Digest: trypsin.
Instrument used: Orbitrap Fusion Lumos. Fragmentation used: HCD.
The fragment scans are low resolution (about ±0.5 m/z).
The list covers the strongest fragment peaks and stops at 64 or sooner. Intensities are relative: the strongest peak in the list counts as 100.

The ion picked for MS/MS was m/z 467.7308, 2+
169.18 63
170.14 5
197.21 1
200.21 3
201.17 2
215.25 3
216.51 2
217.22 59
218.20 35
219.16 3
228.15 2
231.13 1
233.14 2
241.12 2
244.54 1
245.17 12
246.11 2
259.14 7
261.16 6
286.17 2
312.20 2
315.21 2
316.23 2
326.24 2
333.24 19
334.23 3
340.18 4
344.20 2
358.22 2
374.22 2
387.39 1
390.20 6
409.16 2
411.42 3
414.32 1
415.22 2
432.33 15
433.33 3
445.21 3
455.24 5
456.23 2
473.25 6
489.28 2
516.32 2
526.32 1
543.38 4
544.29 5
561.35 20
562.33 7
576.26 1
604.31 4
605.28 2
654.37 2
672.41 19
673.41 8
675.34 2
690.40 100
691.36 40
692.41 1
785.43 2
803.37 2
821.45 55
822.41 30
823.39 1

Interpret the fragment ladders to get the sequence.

The precursor appears at m/z 467.7308 with charge 2+; its neutral mass is 933.447 Da.

From a start of water plus a proton (19.018), the y ions read from the C-terminal end:
y? 333.24: +314.22 = a gap, perhaps K/Q + W
y? 432.33: +99.09 = V
y? 561.35: +129.02 = E
y? 690.40: +129.05 = E
y? 821.45: +131.05 = M
The gap from the last y ion to the whole peptide (MH+) is 113.00, which corresponds to L/I

b ions read from the N-terminal end; the starting point is a proton (1.007):
b2 245.17: +244.16 = a gap, perhaps D + E, or F + P, or L/I + M, or M(+15.99) + P
b3 374.22: +129.05 = E

What the steps support is LMEEV[314.22]; they leave the rest open. Read L as L or I.

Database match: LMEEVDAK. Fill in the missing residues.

314.22 Da is DAK, whose residues add up to 314.159.
Whole peptide: calculated 933.448 Da, measured 933.447.

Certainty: secure
Assigned peaks: 200.21 = y2-H2O, 217.22 = a2, 245.17 = b2, 333.24 = y3, 374.22 = b3, 411.42 = y7^2+, 432.33 = y4, 433.33 = y4 M+1, 543.38 = y5-H2O, 544.29 = y5-NH3, 561.35 = y5, 562.33 = y5 M+1, 672.41 = y6-H2O, 690.40 = y6, 691.36 = y6 M+1, 821.45 = y7, 822.41 = y7 M+1